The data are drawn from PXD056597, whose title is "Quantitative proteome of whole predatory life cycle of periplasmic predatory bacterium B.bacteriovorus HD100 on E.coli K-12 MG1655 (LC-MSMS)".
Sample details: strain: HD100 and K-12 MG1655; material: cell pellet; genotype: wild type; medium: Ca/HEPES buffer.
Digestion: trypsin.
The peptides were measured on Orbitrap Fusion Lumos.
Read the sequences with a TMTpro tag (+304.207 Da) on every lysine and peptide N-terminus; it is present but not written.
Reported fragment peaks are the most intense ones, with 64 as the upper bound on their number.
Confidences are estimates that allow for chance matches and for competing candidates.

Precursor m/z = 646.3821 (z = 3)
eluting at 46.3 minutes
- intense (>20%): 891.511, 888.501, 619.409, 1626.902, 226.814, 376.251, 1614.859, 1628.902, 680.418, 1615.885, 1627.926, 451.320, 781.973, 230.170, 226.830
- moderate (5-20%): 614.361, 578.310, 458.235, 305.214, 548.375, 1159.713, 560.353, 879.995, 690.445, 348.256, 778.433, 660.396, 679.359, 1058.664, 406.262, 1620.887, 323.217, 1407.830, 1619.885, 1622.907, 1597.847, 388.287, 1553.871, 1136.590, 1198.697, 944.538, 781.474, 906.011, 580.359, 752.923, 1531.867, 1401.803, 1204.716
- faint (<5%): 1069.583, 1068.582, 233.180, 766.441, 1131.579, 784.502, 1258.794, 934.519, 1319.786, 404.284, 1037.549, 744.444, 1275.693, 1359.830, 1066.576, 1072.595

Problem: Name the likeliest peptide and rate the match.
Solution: TGDTVTGTVRPPK
Probability: 0.99
Lower-ranked matches: none in contention

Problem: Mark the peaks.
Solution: 680.418 y10++; 451.320 y1; 578.310 b3; 305.214 cleaved tag; 548.375 y2; 1159.713 y8; 778.433 b5; 679.359 b4; 1058.664 y7; 406.262 b1; 323.217 y3++; 580.359 y8++; 1531.867 y12; 766.441 y12++; 784.502 y4-NH3; 1037.549 b8; 1275.693 b10-NH3; 1359.830 y10
Probable co-eluting peptide: APVKDEAPAK [z=3] - 619.409 y3; 690.445 y4; 934.519 y6; 1319.786 b7